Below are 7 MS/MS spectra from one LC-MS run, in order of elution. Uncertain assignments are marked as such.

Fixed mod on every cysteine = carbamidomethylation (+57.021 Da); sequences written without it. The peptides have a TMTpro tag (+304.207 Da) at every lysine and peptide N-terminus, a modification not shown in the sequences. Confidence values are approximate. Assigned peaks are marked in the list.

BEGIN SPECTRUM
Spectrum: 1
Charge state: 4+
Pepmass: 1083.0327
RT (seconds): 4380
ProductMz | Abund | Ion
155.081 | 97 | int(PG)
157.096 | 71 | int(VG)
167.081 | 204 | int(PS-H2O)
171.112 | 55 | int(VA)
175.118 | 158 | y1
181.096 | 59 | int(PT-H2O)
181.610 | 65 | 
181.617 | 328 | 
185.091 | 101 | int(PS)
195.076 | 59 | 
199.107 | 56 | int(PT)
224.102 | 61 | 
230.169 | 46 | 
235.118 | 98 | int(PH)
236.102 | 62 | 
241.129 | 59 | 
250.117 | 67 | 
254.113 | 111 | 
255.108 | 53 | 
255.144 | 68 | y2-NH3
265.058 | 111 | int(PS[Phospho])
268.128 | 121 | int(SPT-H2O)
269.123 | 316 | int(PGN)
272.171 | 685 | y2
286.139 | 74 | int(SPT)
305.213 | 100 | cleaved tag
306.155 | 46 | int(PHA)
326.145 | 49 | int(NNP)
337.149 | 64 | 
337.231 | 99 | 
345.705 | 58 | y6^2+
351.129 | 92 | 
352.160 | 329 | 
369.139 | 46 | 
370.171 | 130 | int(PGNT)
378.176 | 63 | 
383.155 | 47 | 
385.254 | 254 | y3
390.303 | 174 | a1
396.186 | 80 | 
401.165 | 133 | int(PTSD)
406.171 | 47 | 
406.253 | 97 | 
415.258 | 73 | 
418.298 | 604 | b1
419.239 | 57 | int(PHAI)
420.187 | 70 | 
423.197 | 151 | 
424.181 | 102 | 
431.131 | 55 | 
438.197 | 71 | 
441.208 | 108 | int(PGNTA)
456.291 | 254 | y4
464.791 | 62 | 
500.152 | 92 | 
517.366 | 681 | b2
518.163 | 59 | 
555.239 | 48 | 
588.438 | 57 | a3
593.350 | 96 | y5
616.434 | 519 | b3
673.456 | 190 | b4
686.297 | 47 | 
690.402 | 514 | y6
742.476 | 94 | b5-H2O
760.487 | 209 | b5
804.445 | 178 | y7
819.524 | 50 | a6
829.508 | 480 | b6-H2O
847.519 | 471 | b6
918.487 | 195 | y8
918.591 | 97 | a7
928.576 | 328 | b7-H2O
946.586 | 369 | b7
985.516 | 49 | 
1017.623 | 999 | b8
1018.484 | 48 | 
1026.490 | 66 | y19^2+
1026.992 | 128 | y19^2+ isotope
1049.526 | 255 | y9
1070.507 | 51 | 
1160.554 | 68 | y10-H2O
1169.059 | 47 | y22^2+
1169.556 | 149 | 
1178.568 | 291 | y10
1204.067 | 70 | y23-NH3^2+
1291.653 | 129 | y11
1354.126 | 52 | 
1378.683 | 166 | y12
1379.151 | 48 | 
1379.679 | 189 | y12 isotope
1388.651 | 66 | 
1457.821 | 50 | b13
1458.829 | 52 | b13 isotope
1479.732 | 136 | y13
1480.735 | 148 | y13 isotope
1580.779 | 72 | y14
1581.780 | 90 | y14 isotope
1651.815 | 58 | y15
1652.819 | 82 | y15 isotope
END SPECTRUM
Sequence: IVVGSSVAPGNTAPS[Phospho]PSSPTSPTSDATTSLEMNNPHAIPR
Confidence: toss-up, 40%
Other candidates: IVVGSSVAPGNTAPSPSS[Phospho]PTSPTSDATTSLEMNNPHAIPR, long shot, 35%; IVVGSSVAPGNTAPSPS[Phospho]SPTSPTSDATTSLEMNNPHAIPR, long shot, 10%; IVVGSSVAPGNTAPSPSSPTS[Phospho]PTSDATTSLEMNNPHAIPR, long shot, 5%
Neutral mass: 4328.102 Da

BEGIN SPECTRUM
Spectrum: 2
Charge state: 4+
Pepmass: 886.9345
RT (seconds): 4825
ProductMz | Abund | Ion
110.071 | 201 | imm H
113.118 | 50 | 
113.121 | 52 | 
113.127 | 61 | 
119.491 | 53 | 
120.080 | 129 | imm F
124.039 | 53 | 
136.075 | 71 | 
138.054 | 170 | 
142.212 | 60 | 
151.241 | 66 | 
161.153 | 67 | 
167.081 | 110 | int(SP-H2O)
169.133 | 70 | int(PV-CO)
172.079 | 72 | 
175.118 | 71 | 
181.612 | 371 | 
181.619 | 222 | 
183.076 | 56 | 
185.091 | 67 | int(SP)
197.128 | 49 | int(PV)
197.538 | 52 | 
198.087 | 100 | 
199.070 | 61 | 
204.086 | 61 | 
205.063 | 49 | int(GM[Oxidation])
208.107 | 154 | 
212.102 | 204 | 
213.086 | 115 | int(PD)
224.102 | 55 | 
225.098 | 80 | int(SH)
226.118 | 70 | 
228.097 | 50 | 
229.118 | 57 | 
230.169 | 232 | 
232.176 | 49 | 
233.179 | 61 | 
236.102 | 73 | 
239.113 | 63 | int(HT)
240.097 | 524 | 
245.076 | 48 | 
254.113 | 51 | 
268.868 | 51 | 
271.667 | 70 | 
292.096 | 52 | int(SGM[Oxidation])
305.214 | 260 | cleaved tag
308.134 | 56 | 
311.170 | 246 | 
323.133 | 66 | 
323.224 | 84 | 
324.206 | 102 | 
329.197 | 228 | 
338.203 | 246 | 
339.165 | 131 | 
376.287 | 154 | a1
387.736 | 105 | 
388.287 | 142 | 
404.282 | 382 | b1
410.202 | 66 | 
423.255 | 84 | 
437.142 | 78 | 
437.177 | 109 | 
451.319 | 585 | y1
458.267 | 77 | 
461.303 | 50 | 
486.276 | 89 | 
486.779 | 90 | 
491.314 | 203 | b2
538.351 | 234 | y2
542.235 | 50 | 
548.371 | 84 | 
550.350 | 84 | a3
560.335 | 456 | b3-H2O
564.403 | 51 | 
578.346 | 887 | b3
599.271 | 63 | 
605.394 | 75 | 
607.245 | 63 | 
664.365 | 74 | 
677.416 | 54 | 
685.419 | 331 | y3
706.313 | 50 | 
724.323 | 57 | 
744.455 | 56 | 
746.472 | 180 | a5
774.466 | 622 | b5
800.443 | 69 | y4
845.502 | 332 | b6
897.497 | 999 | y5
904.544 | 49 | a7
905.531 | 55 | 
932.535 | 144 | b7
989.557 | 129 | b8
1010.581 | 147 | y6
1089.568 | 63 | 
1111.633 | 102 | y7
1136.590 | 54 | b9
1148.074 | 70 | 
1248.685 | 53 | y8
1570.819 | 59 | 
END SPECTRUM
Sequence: VSSPVASGM[Oxidation]SS[Phospho]PSGGSTVSFSHTLPDFSK
Confidence: toss-up, 50%
Other candidates: VSSPVASGM[Oxidation]SSPSGGS[Phospho]TVSFSHTLPDFSK, long shot, 10%; VSSPVASGM[Oxidation]SSPSGGSTVS[Phospho]FSHTLPDFSK, long shot, 10%; VSSPVASGM[Oxidation]SSPS[Phospho]GGSTVSFSHTLPDFSK, long shot, 10%; anything else, long shot, 20%
Neutral mass: 3543.709 Da

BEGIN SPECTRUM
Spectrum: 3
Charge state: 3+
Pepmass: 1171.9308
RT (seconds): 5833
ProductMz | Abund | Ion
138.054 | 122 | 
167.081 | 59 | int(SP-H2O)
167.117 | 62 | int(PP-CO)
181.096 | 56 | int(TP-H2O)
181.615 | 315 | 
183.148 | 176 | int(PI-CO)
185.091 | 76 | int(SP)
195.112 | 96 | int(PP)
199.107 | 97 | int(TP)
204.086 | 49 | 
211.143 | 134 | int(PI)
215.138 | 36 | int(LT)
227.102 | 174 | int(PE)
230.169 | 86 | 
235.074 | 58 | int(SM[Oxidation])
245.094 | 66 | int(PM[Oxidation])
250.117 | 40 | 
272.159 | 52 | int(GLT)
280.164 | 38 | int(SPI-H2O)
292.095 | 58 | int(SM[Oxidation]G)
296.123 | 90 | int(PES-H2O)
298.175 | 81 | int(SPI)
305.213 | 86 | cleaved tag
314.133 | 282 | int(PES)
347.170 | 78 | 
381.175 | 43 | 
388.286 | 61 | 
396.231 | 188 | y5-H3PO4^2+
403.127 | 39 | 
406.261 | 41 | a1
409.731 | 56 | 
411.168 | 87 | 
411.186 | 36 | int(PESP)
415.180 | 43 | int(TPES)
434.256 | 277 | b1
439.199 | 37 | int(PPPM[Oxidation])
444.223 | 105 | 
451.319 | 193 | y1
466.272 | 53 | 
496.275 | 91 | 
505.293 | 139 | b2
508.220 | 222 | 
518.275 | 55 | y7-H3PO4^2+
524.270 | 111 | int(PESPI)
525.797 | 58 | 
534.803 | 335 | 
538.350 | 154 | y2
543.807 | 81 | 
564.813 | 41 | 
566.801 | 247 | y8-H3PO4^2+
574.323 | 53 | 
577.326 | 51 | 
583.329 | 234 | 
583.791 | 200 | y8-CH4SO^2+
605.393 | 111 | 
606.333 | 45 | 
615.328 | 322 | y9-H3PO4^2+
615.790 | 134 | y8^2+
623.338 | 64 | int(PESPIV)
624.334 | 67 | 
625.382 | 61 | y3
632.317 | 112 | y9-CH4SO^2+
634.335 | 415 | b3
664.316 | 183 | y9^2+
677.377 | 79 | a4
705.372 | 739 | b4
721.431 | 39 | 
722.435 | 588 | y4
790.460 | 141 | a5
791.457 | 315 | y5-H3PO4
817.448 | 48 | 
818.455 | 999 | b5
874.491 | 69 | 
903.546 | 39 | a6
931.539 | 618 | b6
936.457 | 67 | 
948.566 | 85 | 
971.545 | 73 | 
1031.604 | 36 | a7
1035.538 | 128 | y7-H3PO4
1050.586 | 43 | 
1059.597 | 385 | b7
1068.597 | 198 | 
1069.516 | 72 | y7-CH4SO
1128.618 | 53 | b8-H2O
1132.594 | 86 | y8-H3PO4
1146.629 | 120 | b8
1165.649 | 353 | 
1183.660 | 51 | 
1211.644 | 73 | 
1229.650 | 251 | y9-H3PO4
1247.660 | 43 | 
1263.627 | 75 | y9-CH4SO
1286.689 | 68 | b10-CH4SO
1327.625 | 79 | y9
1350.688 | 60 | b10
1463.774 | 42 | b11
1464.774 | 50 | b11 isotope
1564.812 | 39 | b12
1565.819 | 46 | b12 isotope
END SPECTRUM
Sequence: EAEALLQSM[Oxidation]GLTPESPIVPPPM[Oxidation]S[Phospho]PSSK
Confidence: near certain, 99%
Other candidates: none close
Calculated monoisotopic mass: 3512.7681 Da
Mass error: +0.7 ppm
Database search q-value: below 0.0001
Neutral mass: 3512.771 Da

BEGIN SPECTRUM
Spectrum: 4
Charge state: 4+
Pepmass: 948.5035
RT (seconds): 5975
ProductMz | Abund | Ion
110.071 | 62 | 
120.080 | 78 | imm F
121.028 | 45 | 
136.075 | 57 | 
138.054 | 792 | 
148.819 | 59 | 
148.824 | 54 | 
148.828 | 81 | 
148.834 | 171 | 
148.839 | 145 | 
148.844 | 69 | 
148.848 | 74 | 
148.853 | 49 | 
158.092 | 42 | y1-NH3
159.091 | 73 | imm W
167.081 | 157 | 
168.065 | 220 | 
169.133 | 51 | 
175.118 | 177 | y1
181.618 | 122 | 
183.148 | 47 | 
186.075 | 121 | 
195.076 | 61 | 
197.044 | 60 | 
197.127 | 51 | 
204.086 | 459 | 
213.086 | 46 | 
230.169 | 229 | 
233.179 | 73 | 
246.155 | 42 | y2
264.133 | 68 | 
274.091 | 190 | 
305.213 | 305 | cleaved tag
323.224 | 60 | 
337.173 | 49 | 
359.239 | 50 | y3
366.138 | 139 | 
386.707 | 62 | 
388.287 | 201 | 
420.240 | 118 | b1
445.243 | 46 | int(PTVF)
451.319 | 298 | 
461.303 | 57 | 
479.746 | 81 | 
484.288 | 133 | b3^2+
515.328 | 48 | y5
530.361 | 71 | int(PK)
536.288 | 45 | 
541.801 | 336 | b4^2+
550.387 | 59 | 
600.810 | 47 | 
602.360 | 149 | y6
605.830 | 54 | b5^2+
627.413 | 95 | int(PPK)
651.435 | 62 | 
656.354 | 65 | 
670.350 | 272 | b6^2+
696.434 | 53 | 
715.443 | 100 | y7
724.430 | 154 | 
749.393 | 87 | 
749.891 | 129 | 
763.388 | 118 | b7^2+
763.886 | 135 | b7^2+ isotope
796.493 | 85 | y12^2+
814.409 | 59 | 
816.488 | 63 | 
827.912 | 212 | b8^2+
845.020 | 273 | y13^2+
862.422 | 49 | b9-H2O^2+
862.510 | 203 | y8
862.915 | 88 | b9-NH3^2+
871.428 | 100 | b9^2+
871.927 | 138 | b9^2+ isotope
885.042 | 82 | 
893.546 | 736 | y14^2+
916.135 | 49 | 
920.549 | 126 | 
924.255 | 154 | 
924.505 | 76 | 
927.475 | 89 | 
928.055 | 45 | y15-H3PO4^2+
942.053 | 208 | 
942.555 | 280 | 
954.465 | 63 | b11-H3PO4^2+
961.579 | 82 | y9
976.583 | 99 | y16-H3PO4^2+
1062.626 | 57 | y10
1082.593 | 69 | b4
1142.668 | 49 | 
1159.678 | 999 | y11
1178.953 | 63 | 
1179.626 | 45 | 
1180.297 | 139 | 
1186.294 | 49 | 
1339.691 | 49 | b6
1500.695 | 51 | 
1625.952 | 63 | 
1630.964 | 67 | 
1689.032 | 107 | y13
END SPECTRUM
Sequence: DKDDQEWESPS[Phospho]PPKPTVFISGVIAR
Confidence: very likely, 95%
Other candidates: none close
Calculated monoisotopic mass: 3789.9800 Da
Mass error: +1.3 ppm
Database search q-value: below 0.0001
Neutral mass: 3789.985 Da

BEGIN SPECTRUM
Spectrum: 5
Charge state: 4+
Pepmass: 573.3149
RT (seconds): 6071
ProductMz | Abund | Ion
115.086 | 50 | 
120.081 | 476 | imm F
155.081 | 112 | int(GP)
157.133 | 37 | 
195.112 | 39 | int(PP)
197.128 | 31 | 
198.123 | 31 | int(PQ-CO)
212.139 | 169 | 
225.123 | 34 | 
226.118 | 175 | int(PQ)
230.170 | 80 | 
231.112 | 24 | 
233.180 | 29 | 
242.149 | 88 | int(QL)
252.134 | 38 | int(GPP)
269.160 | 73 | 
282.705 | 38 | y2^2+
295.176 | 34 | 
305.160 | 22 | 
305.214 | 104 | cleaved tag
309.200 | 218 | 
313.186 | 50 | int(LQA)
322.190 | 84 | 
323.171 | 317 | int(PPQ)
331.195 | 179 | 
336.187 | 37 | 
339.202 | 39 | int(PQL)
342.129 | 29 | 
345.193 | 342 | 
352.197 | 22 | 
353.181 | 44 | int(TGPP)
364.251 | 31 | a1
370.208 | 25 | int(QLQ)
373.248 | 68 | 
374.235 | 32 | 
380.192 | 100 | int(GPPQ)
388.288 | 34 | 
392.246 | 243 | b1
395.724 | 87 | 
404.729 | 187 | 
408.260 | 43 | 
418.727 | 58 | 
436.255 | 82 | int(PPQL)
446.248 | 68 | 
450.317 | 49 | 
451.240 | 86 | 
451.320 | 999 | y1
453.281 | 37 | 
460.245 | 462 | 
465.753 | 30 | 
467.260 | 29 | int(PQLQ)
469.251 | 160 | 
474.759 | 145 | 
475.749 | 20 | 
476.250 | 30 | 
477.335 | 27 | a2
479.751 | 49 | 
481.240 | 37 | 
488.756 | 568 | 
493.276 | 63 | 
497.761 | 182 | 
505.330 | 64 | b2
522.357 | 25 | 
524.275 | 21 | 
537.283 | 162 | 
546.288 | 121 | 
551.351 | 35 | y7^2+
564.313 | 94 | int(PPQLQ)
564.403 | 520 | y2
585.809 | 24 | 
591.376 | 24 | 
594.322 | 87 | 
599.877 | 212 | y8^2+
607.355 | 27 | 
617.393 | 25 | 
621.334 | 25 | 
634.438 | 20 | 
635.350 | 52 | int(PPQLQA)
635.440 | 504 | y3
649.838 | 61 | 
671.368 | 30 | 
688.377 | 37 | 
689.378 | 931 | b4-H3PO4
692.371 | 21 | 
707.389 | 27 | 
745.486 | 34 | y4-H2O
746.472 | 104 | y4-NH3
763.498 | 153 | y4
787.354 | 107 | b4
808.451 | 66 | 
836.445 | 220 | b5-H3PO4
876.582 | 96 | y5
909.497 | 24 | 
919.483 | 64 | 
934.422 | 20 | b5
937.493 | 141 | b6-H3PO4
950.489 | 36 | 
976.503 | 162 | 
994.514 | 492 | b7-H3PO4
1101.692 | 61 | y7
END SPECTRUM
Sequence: SLS[Phospho]DFTGPPQLQALK
Confidence: near certain, 99%
Other candidates: none close
Calculated monoisotopic mass: 2289.2267 Da
Mass error: +1.7 ppm
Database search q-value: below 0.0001
Neutral mass: 2289.230 Da

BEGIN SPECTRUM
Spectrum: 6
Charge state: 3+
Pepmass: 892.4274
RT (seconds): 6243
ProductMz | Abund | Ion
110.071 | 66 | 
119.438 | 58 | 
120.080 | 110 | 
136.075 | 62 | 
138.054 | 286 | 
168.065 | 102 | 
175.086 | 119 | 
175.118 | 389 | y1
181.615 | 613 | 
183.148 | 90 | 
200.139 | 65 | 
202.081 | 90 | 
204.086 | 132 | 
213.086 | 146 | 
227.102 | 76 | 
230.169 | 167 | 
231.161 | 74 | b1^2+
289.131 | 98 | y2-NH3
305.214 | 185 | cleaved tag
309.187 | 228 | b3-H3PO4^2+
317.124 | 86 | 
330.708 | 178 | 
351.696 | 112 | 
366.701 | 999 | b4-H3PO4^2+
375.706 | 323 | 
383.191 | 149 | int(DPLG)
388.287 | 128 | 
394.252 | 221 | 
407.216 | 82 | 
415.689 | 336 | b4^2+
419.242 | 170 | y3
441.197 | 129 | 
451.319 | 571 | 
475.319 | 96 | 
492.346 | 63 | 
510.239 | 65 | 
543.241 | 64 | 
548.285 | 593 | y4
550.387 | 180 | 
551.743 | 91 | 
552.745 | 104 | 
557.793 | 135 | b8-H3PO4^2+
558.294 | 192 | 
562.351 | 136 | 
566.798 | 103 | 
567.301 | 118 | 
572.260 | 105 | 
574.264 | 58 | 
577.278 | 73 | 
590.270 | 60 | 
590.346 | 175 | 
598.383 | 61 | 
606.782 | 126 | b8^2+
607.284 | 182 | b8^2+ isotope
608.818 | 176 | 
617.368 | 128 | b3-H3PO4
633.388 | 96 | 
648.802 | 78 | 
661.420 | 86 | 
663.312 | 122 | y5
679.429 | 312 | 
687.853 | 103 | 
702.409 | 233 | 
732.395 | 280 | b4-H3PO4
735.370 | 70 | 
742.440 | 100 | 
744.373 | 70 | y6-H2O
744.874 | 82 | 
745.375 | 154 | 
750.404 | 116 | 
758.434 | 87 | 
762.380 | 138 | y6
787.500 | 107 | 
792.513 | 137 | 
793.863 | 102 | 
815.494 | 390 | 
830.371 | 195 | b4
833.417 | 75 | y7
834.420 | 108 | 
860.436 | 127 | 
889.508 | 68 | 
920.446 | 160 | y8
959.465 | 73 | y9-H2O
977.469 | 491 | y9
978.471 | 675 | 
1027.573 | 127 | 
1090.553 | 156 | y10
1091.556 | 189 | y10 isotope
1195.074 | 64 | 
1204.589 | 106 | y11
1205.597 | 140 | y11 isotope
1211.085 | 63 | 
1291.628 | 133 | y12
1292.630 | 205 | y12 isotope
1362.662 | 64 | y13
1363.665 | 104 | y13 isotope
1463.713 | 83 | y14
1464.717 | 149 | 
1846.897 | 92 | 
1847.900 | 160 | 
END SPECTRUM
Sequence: RSS[Phospho]DPLGDTASNLGSAVDELMR
Confidence: toss-up, 60%
Other candidates: RS[Phospho]SDPLGDTASNLGSAVDELMR, toss-up, 40%
Neutral mass: 2674.260 Da

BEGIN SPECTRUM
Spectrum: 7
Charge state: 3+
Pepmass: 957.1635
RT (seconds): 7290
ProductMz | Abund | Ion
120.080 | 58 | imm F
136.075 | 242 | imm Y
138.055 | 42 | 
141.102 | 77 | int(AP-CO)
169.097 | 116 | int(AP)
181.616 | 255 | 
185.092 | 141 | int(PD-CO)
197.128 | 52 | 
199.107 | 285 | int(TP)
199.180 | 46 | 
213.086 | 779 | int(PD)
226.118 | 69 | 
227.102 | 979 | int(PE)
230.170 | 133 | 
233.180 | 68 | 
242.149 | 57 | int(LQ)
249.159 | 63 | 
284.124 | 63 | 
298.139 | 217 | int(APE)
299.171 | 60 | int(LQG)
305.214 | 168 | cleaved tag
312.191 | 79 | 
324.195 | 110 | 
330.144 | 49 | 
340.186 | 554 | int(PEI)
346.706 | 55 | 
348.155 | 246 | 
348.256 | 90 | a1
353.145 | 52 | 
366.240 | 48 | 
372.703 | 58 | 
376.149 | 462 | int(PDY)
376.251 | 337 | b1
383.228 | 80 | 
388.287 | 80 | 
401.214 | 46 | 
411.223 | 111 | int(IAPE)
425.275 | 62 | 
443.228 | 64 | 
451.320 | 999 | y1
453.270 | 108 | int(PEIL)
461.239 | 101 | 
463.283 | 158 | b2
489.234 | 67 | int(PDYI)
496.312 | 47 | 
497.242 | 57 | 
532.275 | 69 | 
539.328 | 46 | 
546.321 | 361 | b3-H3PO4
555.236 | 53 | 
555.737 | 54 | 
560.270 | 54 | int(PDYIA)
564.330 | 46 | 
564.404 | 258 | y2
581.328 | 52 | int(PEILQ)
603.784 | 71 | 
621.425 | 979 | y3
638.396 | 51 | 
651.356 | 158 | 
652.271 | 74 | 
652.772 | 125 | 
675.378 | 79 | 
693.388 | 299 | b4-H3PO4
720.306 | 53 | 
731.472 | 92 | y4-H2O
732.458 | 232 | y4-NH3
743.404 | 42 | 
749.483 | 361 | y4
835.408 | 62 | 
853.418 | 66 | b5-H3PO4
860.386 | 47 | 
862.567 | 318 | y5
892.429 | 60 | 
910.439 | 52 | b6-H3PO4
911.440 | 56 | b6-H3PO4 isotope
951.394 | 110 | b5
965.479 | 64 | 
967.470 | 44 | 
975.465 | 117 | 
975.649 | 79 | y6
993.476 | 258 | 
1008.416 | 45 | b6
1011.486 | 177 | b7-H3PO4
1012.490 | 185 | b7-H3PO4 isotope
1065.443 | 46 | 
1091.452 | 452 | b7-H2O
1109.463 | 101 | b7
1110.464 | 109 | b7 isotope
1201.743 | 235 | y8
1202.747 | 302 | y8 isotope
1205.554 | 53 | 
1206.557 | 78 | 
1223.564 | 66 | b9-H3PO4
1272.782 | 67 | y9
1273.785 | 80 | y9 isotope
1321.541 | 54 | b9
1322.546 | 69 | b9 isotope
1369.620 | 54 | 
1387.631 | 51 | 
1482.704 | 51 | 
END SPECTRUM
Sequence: AST[Phospho]FCGTPDYIAPEILQGLK
Confidence: very likely, 95%
Other candidates: none close
Calculated monoisotopic mass: 2868.4630 Da
Mass error: +2.0 ppm
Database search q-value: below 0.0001
Neutral mass: 2868.469 Da

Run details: Sample organism: Homo sapiens. Recorded for this sample: strain: RPE1; material: cells; tmt mix: wild type and Cdh1 mutant, barasertib and untreated. Digest: trypsin. Which instrument and fragmentation? Orbitrap Eclipse and HCD.